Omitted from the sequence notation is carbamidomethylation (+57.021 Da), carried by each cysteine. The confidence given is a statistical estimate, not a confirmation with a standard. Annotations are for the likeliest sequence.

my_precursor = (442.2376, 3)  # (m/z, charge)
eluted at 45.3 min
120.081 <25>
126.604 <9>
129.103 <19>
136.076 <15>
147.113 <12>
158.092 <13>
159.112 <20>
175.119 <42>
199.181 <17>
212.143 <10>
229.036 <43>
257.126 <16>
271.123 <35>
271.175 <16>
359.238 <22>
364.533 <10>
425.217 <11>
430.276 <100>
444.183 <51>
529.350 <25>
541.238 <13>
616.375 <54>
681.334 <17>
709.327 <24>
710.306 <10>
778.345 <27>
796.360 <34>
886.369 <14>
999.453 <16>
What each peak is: {"y4": 430.276, "y6": 616.375, "b4": 444.183, "y1": 175.119, "b5 2+": 271.123, "b8": 796.360, "b8-H2O": 778.345, "y5": 529.350, "b7": 709.327, "y3": 359.238, "a7": 681.334, "y2-NH3": 271.175, "b5": 541.238, "y1-NH3": 158.092}
Assignment: DDRGPPASVAALR
Estimated probability: 99%
Modified residues: none; Calculated monoisotopic mass: 1323.6895 Da; Error: +1.1 ppm; Share of listed intensity explained: 66%; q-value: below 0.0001; Taxon: Homo sapiens; Residues the ladder does not order: D1-G4, P6-A7, A11-L12

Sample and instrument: Biological source: Homo sapiens. Recorded for this sample: material: frontal cortex; clinical group: Alzheimer's disease. Protein cleavage by trypsin. Spectra were recorded on Orbitrap Eclipse using HCD fragmentation.